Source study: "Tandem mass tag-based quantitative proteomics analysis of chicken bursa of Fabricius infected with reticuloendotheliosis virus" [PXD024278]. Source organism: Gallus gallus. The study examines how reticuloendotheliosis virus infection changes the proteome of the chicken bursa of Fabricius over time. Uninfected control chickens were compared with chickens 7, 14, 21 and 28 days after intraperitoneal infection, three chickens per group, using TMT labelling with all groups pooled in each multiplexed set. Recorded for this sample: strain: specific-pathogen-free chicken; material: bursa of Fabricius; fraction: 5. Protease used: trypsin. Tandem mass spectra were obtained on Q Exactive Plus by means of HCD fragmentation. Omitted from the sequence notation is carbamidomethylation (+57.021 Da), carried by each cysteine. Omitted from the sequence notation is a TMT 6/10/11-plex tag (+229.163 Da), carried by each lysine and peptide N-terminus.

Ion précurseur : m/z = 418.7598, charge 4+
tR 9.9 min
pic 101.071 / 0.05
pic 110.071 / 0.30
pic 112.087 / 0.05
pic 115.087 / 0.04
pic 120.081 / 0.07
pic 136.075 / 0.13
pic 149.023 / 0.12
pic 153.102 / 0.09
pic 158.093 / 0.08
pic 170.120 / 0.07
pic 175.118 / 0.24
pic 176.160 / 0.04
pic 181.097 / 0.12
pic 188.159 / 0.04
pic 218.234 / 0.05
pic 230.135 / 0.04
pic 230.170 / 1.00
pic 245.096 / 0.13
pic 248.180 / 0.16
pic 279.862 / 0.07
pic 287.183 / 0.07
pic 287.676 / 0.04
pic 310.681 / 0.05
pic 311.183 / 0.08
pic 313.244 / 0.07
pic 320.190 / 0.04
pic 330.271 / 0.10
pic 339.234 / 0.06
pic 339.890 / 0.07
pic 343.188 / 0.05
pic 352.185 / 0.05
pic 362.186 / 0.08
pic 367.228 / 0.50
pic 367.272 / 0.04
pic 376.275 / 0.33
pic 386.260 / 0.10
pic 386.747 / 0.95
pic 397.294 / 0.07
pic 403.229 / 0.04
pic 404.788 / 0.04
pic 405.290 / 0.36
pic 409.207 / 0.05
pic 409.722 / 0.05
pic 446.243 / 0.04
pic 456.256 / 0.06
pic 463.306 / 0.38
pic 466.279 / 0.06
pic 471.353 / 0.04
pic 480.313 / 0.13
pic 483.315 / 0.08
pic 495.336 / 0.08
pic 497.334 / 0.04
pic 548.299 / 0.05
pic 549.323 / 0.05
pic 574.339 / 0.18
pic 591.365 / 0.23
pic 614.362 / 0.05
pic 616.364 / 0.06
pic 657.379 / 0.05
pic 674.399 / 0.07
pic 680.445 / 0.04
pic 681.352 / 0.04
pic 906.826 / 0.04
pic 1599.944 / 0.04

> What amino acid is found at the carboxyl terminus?
It is lysine (K).

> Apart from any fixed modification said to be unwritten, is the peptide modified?
Yes, modified as follows: oxidation on M5.

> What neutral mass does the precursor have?
The calculation (m/z − 1.00728) × 4 returns 1671.010 Da.

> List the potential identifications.
HLKPM[Oxidation]QSK, very high

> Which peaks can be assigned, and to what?
101.071 -> imm Q; 110.071 -> imm H; 230.170 -> tag ion; 279.862 -> b3+++; 287.183 -> y3-H2O++; 287.676 -> y3-NH3++; 339.234 -> a1; 367.228 -> b1; 376.275 -> y1; 463.306 -> y2; 480.313 -> b2; 574.339 -> y3-NH3; 591.365 -> y3; 674.399 -> y4-CH4SO

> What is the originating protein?
Acyl-coenzyme A oxidase (ACOX1, A0A8V1AKL4), residues 737 to 744 (shared; other genes: 1).